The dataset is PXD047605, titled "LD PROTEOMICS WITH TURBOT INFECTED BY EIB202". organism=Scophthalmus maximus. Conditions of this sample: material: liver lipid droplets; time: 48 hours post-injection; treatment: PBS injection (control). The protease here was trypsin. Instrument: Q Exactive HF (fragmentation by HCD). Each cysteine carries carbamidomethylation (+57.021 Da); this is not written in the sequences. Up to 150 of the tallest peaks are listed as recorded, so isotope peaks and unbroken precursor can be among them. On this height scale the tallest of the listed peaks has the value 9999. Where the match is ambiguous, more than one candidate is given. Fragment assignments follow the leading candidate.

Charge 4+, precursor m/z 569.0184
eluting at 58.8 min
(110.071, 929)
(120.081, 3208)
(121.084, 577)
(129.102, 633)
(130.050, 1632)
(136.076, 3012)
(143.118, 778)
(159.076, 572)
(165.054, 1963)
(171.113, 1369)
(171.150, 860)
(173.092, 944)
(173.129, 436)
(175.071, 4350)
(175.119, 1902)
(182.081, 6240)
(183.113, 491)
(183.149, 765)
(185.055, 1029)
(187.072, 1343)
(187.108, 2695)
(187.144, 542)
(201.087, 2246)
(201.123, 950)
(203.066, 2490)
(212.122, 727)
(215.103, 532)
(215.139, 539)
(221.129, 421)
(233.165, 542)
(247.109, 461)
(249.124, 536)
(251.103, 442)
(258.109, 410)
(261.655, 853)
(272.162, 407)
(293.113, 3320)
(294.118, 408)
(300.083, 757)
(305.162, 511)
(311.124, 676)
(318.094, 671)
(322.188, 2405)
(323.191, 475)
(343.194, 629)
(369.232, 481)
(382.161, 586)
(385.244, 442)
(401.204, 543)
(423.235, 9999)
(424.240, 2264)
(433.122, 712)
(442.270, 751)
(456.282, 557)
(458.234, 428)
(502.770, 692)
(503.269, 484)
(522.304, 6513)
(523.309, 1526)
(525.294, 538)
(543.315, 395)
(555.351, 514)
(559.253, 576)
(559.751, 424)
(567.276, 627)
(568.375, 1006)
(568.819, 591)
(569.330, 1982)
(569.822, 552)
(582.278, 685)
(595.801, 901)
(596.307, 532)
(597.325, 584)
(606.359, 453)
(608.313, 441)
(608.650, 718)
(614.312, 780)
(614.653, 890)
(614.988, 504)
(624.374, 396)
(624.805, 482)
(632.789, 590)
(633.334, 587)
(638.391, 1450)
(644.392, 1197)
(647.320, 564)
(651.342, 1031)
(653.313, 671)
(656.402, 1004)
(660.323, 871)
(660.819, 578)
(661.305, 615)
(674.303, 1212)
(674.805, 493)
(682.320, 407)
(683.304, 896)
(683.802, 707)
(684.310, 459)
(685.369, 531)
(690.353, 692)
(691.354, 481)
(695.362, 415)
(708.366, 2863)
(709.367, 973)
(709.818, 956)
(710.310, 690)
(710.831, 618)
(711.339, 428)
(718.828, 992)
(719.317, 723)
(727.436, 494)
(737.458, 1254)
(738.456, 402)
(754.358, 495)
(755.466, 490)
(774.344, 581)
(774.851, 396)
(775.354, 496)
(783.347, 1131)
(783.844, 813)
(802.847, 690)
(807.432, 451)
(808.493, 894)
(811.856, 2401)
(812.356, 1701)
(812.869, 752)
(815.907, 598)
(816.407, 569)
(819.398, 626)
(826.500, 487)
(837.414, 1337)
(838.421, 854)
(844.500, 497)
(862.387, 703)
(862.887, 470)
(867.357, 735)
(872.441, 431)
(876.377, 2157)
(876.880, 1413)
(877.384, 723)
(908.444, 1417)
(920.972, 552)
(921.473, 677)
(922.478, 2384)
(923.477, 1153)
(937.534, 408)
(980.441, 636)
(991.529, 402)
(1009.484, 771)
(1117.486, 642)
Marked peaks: 175.119 = y1 +R, 322.188 = y2 +F, 423.235 = y3 +T, 212.122 = y3++, 522.304 = y4 +V, 261.655 = y4++, 651.342 = y5 +E, 708.366 = y6 +G, 837.414 = y7 +E, 908.444 = y8 +A, 1009.484 = y9 +T, 647.320 = y11++ +HF, 815.907 = y14++ +SHI, 872.441 = y15++ +L, 920.972 = y16++ +P, 614.312 = y16+++, 203.066 = b2 +DS, 318.094 = b3 +D, 433.122 = b4 +D, 867.357 = b8, 980.441 = b9 +I, 1117.486 = b10 +H, 559.253 = b10++, 632.789 = b11++ +F, 683.304 = b12++ +T, 718.828 = b13++ +A, 783.347 = b14++ +E, 811.856 = b15++ +G, 876.377 = b16++ +E, 305.162 = y2-NH3, 633.334 = y5-H2O, 690.353 = y6-H2O, 819.398 = y7-H2O, 185.055 = b2-H2O, 300.083 = b3-H2O, 674.303 = b12-H2O++, 709.818 = b13-H2O++, 774.344 = b14-H2O++, 802.847 = b15-H2O++, 175.071 = a2, 159.076 = internal EG-CO, 173.092 = internal TA, 173.129 = internal LS-CO, 183.113 = internal LS-H2O, 187.072 = internal EG, 201.087 = internal AE, 201.123 = internal LS, 221.129 = internal FT-CO, 249.124 = internal FT, 258.109 = internal AEG, 110.071 = imm. H, 120.081 = imm. F, 121.084 = imm. F 13C, 323.191 = y2 13C, 424.240 = y3 13C, 523.309 = y4 13C, 559.751 = b10++ 13C, 674.805 = b12-H2O++ 13C, 683.802 = b12++ 13C, 684.310 = b12++ 13C2, 691.354 = y6-H2O 13C, 709.367 = y6 13C, 774.851 = b14-H2O++ 13C, 775.354 = b14-H2O++ 13C2, 783.844 = b14++ 13C, 812.356 = b15++ 13C, 816.407 = y14++ 13C, 838.421 = y7 13C, 876.880 = b16++ 13C, 877.384 = b16++ 13C2, 921.473 = y16++ 13C
Likeliest peptide: DSDDPLSHIHFTAEGEVTFR
Confidence: 99%
Runners-up: none
Modified residues: none
Elemental formula: C99H145N27O35
Error: +2.1 ppm
Explained intensity: 56%
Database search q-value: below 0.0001
Neutral mass: 2272.044 Da